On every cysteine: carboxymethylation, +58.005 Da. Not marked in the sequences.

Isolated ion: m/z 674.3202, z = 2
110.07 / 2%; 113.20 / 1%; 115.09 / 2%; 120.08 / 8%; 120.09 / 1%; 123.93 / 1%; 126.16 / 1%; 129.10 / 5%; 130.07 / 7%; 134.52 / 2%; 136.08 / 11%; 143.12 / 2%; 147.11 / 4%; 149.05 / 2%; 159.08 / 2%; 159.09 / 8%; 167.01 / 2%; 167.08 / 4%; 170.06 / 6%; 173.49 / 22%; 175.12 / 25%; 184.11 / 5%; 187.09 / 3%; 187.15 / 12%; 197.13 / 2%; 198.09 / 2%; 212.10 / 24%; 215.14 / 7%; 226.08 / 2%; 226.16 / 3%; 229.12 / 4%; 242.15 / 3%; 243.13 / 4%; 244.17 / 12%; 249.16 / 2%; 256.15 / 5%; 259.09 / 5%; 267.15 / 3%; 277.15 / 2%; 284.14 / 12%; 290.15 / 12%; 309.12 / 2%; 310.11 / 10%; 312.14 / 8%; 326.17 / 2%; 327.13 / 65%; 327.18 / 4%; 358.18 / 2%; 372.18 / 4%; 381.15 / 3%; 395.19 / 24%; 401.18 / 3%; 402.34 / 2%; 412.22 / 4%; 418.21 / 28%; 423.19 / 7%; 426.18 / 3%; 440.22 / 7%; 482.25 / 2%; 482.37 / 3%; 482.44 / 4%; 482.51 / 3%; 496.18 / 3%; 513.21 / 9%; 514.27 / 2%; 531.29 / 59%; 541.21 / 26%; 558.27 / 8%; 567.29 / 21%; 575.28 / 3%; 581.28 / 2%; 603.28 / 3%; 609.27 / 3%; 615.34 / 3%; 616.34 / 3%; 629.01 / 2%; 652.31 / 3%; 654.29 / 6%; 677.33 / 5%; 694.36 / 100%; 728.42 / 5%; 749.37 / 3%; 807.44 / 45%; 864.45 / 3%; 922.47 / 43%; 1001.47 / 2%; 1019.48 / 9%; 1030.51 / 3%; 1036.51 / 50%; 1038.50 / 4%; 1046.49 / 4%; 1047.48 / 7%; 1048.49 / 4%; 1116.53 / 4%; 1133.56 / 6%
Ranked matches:
#1 (+27.99)-WPNDLYLQDR | fairly high
Elemental formula: C61H86N16O19
Monoisotopic mass: 1346.6255 Da
Explained intensity: 69%
Cleavages seen: 9 of 9
Protein: Bifunctional ligase/repressor BirA (birA, P06709)
Protein positions: 173-182
Protein's organism: Escherichia coli
Order not fixed by the main ion series: none
Explained peaks: 136.08 [Imm-Y] | 159.09 [Imm-W] | 175.12 [y1] | 184.11 [int(PN-CO)] | 187.09 [a1] | 212.10 [int(PN)] | 229.12 [int(DL)] | 242.15 [int(LQ)] | 249.16 [int(LY-CO)] | 277.15 [int(LY)] | 284.14 [a2] | 290.15 [y2] | 312.14 [b2] | 327.13 [int(PND)] | 401.18 [y3-NH3] | 418.21 [y3] | 426.18 [b3] | 440.22 [int(PNDL)] | 513.21 [a4] | 531.29 [y4] | 541.21 [b4] | 567.29 [y9 2+] | 603.28 [int(PNDLY)] | 654.29 [b5] | 677.33 [y5-NH3] | 694.36 [y5] | 807.44 [y6] | 922.47 [y7] | 1019.48 [y8-NH3] | 1036.51 [y8] | 1116.53 [y9-NH3] | 1133.56 [y9]

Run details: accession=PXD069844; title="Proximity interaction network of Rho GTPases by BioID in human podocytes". Derived from Homo sapiens. Sample details: material: immortalized podocytes, streptavidin pulldown; treatment: BioID bait Rac1; genotype: nucleotide-free mutant. Proteins were digested with trypsin. MS instrument: Orbitrap Fusion.